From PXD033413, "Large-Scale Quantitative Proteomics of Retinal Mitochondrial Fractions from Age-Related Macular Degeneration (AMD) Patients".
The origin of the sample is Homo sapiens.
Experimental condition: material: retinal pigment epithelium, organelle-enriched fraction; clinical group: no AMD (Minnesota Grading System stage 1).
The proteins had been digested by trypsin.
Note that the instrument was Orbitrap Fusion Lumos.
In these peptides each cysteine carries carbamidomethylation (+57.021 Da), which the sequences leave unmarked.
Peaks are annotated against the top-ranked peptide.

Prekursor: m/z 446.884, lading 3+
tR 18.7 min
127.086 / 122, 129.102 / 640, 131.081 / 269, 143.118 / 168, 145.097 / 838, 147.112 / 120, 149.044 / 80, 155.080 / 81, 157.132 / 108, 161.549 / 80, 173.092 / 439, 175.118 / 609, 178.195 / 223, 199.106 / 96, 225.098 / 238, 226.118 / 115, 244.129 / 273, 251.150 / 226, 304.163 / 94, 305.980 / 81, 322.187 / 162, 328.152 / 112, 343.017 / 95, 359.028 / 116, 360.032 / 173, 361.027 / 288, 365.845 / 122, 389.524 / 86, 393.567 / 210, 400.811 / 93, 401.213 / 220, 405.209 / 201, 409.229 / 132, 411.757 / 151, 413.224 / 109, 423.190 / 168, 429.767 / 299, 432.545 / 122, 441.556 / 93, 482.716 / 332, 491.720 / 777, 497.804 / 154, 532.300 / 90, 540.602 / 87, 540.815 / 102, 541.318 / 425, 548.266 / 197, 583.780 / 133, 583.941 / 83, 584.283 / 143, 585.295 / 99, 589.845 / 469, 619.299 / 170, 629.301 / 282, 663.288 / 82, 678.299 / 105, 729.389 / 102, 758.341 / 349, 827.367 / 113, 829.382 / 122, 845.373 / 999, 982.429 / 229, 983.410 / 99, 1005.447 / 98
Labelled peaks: 145.097 is a2, 155.080 is b2-H2O, 173.092 is b2, 175.118 is y1, 225.098 is int(HS), 226.118 is b3-H2O, 244.129 is b3, 251.150 is int(LH), 304.163 is y2, 322.187 is int(ALH), 365.845 is y9+++, 389.524 is y10+++, 405.209 is y3, 423.190 is y7++, 482.716 is y8-H2O++, 491.720 is y8++, 548.266 is y9++, 583.780 is y10++, 584.283 is y10++ iso1, 619.299 is y11++, 629.301 is y5, 758.341 is y6, 827.367 is y7-H2O, 845.373 is y7, 982.429 is y8
Sequences that fit:
1) TAALHSESHTER (confidence 99%)
Formula: C54H87N19O21; Theoretical neutral mass: 1337.6324 Da; Share of listed intensity explained: 54%; Organism: Homo sapiens